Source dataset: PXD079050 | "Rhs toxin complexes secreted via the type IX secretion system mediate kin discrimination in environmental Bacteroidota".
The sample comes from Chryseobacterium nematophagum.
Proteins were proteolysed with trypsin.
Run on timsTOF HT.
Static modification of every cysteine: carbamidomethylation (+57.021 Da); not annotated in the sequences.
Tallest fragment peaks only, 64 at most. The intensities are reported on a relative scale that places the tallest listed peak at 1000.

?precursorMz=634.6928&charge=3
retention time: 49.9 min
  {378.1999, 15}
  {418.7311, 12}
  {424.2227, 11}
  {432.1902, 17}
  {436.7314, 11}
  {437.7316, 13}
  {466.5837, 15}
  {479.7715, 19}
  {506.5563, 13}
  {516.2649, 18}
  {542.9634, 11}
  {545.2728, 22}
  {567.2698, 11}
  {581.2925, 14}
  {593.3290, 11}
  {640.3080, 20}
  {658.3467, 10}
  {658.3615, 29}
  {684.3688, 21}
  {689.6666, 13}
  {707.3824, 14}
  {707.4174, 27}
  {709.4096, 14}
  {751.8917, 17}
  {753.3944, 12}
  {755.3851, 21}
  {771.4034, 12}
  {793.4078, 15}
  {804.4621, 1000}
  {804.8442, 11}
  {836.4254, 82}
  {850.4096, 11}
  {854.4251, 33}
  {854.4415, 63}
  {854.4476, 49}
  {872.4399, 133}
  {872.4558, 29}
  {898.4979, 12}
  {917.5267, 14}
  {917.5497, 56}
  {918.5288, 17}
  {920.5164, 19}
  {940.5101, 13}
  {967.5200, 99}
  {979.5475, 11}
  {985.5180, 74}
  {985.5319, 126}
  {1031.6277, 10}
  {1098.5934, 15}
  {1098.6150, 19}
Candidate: NNKIDVSTLIPGNYILK (probable)
Elemental formula: C86H144N22O26
Calculated mass: 1901.0622 Da
Explained intensity: 71%
Bond coverage: 6 of 16
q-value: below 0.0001
Measured neutral mass: 1901.057 Da
Order not shown by the fragments: N1-V6, G12-K17
Peak assignments: PGNY internal at 432.1902, b8++ at 436.7314, PGNYI internal at 545.2728, PGNYIL internal at 658.3615, b6+ at 684.3688, y6+ at 707.4174, b7-H2O+ at 753.3944, b7+ at 771.4034, y7+ at 804.4621, b8-H2O+ at 854.4415, b8+ at 872.4399, y8+ at 917.5497, b9-H2O+ at 967.5200, b9+ at 985.5319, b10+ at 1098.6150